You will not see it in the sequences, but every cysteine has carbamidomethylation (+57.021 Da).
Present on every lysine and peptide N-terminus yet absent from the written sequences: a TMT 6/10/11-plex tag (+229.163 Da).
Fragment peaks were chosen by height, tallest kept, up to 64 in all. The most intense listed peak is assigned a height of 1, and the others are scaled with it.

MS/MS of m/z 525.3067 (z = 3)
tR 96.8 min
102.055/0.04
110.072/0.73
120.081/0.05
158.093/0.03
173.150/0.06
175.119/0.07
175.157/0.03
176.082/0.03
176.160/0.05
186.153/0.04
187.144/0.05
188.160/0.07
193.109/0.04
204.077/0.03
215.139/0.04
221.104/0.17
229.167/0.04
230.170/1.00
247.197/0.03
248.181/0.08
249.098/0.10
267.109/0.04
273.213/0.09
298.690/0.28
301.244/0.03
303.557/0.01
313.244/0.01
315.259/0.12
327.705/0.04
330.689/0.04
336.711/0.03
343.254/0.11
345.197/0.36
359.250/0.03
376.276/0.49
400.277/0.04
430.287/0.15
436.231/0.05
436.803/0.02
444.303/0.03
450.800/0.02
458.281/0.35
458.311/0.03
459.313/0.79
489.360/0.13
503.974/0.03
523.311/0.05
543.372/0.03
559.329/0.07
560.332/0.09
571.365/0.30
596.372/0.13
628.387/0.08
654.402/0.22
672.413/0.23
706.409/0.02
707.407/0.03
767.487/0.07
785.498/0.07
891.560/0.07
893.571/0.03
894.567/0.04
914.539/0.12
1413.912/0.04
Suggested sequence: DIITLEHM(ox)K
Probability correct: 99%
Formula: C64[13C]8H122N14[15N]2O20S; Theoretical neutral mass: 1572.8951 Da; Error: +2.0 ppm; Intensity explained: 74%; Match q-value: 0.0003; Observed mass: 1572.898 Da; Order not fixed by the main ion series: none
Explained peaks: 102.055 -> Imm-E; 110.072 -> Imm-H; 187.144 -> int(IT-CO); 215.139 -> int(IT); 230.170 -> tag ion; 249.098 -> int(EH-H2O); 267.109 -> int(EH); 298.690 -> y3-CH4SO++; 330.689 -> y3++; 345.197 -> b1+; 359.250 -> y1-NH3+; 376.276 -> y1+; 430.287 -> a2+; 458.281 -> b2+; 459.313 -> y2-CH4SO+; 503.974 -> precursor-CH4SO+++; 523.311 -> y2+; 543.372 -> a3+; 571.365 -> b3+; 596.372 -> y3-CH4SO+; 654.402 -> b4-H2O+; 672.413 -> b4+; 767.487 -> b5-H2O+; 785.498 -> b5+; 914.539 -> b6+

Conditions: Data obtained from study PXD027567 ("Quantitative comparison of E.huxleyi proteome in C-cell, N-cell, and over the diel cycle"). The material is from Emiliania huxleyi. The protein sample was treated with trypsin for digestion. How were the spectra acquired? On Q Exactive HF, using HCD.